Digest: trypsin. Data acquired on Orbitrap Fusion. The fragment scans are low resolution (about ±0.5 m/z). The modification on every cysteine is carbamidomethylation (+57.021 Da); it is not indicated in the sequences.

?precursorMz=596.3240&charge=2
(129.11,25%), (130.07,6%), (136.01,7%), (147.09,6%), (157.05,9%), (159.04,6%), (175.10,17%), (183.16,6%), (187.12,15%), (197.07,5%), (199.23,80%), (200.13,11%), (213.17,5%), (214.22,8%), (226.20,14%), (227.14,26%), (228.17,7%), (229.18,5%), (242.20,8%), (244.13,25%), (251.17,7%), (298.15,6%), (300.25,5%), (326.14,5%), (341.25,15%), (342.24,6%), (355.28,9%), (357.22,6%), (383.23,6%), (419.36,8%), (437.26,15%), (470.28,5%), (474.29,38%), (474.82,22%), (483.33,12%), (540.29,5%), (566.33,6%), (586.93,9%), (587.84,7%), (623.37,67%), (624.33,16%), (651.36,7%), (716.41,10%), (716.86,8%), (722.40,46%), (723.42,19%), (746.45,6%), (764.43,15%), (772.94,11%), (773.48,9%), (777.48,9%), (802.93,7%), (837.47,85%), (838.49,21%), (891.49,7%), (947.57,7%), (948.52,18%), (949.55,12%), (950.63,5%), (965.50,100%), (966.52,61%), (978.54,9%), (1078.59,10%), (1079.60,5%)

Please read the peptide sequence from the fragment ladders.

The neutral mass calculated from the precursor m/z 596.3240 and charge 2+ is 1190.633 Da.

Series: y; read from: C-terminus; start: water plus a proton (19.018):
y1 175.10: +156.08 = R
y3 437.26: +262.16 = a gap that fits D + F, or D + M(+15.99), or M + M, or V + Y (order open)
y4 566.33: +129.07 = E
y5 623.37: +57.04 = G
y6 722.40: +99.03 = V
y7 837.47: +115.07 = D
y8 965.50: +128.03 = K/Q
y9 1078.59: +113.09 = L/I
Last y ion to whole peptide (MH+): 113.05 = L/I

b-ion series, N-terminus onward, starting at 1.007 (a proton):
b2 227.14: +226.13 = a gap that fits E + P, or L/I + L/I (order open)
b3 355.28: +128.14 = K/Q
b4 470.28: +115.00 = D

Combined: LL(K/Q)DVGE[262.16 Da]R. These steps give only the mass of each gap. I and L are not distinguished.

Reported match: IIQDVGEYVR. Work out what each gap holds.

YV weighs 262.132, for the gap of 262.16.
Its calculated mass is 1190.630 Da, and the precursor gives 1190.633.

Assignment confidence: 99%
Fragment matches: Y immonium 136.01; y1-H2O 157.05; y1 175.10; a2 199.23; b2 227.14; b3 355.28; y3 437.26; b4 470.28; y8-H2O 2+ 474.29; y8 2+ 483.33; y4 566.33; y5 623.37; y5 isotope 624.33; y6 722.40; y6 isotope 723.42; y7 837.47; y7 isotope 838.49; y8-H2O 947.57; y8-NH3 948.52; y8-NH3 isotope 949.55; y8 965.50; y8 isotope 966.52; y9 1078.59; y9 isotope 1079.60